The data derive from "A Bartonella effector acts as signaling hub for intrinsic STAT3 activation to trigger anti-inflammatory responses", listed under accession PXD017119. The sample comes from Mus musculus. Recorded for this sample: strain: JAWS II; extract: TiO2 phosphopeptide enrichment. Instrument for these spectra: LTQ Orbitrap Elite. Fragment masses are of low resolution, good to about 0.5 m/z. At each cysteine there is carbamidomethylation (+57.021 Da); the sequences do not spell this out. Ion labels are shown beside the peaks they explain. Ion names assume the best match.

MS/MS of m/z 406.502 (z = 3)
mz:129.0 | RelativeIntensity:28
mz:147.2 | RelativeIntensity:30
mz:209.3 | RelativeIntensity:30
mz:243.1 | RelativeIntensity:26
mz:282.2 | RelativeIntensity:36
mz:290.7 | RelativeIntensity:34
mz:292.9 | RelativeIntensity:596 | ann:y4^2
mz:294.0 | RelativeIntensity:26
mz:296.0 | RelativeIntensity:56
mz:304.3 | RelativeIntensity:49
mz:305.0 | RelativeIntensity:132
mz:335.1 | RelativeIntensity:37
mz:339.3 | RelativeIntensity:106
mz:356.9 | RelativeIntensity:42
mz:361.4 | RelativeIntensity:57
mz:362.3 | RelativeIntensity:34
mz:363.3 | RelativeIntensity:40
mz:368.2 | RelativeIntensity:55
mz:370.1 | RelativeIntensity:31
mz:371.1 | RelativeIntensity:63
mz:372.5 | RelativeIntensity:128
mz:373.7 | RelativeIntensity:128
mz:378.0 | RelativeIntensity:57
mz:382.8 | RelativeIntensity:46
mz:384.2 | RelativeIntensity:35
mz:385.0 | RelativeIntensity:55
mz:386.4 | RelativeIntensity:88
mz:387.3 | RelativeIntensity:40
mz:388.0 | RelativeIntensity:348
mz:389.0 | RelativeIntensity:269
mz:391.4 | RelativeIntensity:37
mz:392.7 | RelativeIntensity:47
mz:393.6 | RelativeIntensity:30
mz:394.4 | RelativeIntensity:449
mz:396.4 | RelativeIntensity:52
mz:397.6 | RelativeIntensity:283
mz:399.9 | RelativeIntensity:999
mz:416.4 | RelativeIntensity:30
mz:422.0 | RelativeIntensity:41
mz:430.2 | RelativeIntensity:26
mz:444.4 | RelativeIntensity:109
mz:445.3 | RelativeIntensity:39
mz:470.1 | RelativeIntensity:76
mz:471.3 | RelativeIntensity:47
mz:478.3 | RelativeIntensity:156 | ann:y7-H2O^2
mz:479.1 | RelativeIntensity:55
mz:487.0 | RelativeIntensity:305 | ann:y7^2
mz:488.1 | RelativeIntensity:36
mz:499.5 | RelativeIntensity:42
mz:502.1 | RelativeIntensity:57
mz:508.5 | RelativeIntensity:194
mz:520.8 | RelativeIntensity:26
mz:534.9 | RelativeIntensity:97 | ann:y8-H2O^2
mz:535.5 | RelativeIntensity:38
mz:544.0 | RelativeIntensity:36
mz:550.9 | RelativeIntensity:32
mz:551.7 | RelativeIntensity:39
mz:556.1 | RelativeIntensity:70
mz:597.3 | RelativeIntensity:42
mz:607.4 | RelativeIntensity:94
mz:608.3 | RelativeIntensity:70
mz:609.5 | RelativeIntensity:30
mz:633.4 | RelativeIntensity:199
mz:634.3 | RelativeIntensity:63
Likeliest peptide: MLEMELT(ph)DR
Match probability: 45%
Measured neutral mass: 1216.484 Da